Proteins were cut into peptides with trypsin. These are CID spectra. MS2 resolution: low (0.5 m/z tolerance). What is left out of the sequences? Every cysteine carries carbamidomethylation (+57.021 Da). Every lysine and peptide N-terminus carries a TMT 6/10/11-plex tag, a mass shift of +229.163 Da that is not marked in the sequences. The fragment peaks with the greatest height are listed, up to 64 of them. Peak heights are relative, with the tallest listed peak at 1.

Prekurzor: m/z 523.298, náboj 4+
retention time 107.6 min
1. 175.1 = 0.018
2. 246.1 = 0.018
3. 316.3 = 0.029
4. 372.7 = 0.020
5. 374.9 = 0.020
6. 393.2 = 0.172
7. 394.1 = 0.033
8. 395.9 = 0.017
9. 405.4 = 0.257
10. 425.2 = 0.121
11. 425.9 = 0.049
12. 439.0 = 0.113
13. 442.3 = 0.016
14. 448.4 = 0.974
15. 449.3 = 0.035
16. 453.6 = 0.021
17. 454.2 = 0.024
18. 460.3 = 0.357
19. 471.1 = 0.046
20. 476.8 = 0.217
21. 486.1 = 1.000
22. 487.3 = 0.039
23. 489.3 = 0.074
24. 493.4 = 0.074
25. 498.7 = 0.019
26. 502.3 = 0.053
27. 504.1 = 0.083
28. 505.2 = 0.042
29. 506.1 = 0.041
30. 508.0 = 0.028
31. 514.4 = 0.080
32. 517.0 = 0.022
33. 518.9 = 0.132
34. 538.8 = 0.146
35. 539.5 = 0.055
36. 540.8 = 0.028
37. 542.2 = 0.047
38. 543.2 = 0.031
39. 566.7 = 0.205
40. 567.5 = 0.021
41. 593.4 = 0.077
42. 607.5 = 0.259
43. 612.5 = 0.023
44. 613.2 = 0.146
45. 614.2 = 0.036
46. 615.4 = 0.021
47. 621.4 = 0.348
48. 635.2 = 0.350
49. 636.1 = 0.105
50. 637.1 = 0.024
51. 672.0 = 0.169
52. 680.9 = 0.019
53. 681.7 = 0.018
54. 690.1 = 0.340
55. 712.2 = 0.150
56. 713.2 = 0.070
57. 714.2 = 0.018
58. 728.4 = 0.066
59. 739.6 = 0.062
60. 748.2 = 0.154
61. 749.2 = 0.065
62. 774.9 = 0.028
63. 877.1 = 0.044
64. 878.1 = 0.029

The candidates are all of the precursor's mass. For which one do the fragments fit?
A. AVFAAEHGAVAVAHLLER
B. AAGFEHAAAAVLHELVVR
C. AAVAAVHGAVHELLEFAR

(C)

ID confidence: very high
Annotation: 486.1 [b13+++]; 448.4 [b12+++]; 460.3 [y12+++]; 635.2 [y5]; 621.4 [y11++]; 690.1 [y12++]; 607.5 [b11++]; 405.4 [b11+++]; 566.7 [b15+++]; 393.2 [y3]; 672.0 [b12++]; 748.2 [y6]; 712.2 [b6]; 613.2 [b5]; 538.8 [b10++]; 518.9 [precursor-H2O++++]; 425.2 [b7++]; 439.0 [y7++]; 636.1 [y5 iso1]; 504.1 [y4-H2O]; 489.3 [b9++]; 713.2 [b6 iso1]; 728.4 [b13++]; 749.2 [y6 iso1]; 542.2 [b4]; 471.1 [b3]; 614.2 [b5 iso1]; 394.1 [y3 iso1]; 774.9 [y14++]